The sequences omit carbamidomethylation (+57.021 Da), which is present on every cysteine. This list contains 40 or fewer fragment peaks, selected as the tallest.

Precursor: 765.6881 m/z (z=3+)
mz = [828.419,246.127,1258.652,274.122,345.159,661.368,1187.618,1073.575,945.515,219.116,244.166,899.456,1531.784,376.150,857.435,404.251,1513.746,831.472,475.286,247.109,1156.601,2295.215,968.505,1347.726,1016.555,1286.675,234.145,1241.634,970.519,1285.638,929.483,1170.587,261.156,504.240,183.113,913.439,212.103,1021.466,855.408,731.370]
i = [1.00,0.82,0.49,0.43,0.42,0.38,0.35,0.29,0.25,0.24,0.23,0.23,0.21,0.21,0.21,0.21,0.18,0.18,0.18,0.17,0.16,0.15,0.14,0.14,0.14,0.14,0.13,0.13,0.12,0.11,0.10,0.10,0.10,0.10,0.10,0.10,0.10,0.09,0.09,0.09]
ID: YGIDATNVGDEGGFAPNIQDNK (0.60)
Observed mass: 2294.042 Da
Peak assignments:
y2: 261.156
y4: 504.240
y6: 731.370
y7: 828.419
y8: 899.456

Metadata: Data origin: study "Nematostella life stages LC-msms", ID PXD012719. Species of origin: Nematostella vectensis. Peptides were produced with trypsin as the protease. Acquired on Q Exactive. Peaks come from MaxQuant's processed lists, in which most multiply charged fragments are given as 1+.